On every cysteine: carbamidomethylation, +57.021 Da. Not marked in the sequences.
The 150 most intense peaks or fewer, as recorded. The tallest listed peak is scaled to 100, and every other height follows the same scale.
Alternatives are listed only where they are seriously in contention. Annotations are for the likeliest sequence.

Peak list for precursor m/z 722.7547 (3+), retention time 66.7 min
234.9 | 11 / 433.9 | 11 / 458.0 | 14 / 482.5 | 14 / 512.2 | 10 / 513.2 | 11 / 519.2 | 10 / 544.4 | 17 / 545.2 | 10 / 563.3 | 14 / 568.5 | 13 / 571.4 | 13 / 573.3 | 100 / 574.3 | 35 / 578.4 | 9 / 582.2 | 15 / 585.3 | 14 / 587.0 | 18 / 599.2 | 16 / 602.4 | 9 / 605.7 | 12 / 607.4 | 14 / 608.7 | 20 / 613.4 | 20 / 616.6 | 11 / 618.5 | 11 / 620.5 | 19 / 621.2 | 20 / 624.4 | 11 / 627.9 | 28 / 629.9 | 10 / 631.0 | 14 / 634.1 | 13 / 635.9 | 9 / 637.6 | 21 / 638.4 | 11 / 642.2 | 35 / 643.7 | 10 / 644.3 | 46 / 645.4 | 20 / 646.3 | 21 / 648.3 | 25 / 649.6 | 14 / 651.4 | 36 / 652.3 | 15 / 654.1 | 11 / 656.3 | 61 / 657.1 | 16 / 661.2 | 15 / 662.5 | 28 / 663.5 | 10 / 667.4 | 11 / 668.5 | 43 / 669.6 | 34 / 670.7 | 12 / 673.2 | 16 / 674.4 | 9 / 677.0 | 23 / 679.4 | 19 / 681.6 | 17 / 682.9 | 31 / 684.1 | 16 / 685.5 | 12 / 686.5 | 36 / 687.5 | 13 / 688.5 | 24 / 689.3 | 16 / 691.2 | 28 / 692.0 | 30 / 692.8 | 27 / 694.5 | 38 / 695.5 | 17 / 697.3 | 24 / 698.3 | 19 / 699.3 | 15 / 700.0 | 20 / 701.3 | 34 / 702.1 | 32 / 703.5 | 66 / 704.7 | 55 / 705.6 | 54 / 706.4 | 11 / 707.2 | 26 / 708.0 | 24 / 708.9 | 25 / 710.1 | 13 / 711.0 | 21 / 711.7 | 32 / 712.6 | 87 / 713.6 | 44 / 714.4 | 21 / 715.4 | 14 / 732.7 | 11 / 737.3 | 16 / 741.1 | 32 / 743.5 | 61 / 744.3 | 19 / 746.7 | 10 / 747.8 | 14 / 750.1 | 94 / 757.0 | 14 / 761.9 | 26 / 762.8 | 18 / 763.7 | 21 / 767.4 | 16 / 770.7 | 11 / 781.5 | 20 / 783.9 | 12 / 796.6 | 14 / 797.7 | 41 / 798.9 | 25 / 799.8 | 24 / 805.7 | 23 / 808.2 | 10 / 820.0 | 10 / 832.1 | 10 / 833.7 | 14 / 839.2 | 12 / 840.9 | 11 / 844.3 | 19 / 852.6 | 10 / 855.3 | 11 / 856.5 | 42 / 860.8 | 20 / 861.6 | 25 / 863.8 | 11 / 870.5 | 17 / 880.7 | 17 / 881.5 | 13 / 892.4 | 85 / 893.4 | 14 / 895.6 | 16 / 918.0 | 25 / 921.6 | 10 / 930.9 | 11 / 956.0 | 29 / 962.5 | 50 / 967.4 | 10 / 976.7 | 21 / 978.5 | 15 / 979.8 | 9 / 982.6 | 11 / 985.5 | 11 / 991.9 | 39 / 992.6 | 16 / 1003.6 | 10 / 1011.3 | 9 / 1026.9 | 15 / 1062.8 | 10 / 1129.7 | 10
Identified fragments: 573.3 y5, 574.3 y5 isotope, 644.3 y6, 645.4 y6 isotope, 651.4 b7-NH3, 652.3 b7-NH3 isotope, 656.3 b12^2, 668.5 b7, 701.3 y12^2, 712.6 b13^2, 743.5 y7, 744.3 y7 isotope, 750.1 y13^2, 761.9 b14^2, 797.7 b15^2, 856.5 y8, 892.4 y16^2, 991.9 y18^2, 1003.6 y9
Match: LAAQGQVPERIFLVAPAVMR
Confidence in the match: 0.99
Next best: none in contention
PTMs: none | Calculated monoisotopic mass: 2165.2143 Da | Error: +12.9 ppm | Share of listed intensity explained: 27% | Cleavages seen: 9 of 19

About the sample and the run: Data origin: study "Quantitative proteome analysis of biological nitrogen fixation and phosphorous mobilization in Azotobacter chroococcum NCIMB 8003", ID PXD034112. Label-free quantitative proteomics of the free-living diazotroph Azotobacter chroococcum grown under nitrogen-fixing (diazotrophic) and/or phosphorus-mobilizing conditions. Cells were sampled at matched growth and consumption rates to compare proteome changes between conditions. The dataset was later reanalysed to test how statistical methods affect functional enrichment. Experimental condition: organism: Azotobacter chroococcum; strain: NCIMB 8003; material: cells. Cleaved with trypsin. Acquired on Orbitrap Fusion with CID. Fragments were measured at unit resolution, so match them within 0.5 m/z.